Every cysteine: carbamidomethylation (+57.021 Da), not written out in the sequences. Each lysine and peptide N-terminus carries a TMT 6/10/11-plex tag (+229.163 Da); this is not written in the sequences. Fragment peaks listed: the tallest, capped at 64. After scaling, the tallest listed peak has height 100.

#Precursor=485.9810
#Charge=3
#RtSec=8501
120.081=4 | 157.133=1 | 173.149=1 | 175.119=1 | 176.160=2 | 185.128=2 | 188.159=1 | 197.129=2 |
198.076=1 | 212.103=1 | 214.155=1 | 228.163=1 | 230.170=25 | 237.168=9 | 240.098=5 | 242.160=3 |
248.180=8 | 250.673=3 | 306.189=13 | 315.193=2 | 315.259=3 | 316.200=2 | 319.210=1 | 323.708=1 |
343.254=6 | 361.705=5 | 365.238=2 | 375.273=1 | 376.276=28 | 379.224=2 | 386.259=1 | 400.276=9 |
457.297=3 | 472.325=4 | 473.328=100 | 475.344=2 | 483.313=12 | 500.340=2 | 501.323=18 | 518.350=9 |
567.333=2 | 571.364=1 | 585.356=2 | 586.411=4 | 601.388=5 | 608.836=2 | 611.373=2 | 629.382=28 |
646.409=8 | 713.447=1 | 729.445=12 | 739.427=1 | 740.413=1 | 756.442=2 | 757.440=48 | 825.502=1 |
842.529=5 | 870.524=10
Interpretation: LGTQQLIPK
Estimated confidence: firm
Modifications: only the fixed ones | Molecular formula: C61[13C]8H120N14[15N]2O17 | Theoretical neutral mass: 1454.9226 Da | Precursor mass error: -1.0 ppm | Intensity explained: 75% | Bond coverage: 8 of 8 | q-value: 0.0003 | From protein: Rho guanine nucleotide exchange factor 16 (ARHGEF16, Q5VV41) | Position in protein: 83-91 | Taxon: Homo sapiens
Explained peaks: {"y1 +K": 376.276, "y2 +P": 473.328, "y2^2": 237.168, "y3 +I": 586.411, "y6^3 +QQL": 319.210, "b1 +L": 343.254, "b2 +G": 400.276, "b3 +T": 501.323, "b4 +Q": 629.382, "b5 +Q": 757.440, "b6 +L": 870.524, "b3-H2O": 483.313, "b4-H2O": 611.373, "b5-H2O": 739.427, "b5-NH3": 740.413, "a1": 315.259, "a4": 601.388, "a5": 729.445, "a6": 842.529, "cleaved tag": 230.170}

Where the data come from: Material from Homo sapiens was analysed. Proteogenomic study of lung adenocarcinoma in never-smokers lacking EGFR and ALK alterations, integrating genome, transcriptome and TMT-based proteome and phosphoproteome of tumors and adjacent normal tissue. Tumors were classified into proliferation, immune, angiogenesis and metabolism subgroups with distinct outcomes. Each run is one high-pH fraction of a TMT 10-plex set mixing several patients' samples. Sample details: material: lung tissue; clinical group: never-smoker lung adenocarcinoma without EGFR or ALK alteration; extract: tryptic peptides, high-pH reversed-phase fraction, global proteome; fraction: 23. Digestion enzyme: trypsin. Fragmentation was carried out by HCD, with Q Exactive as the instrument.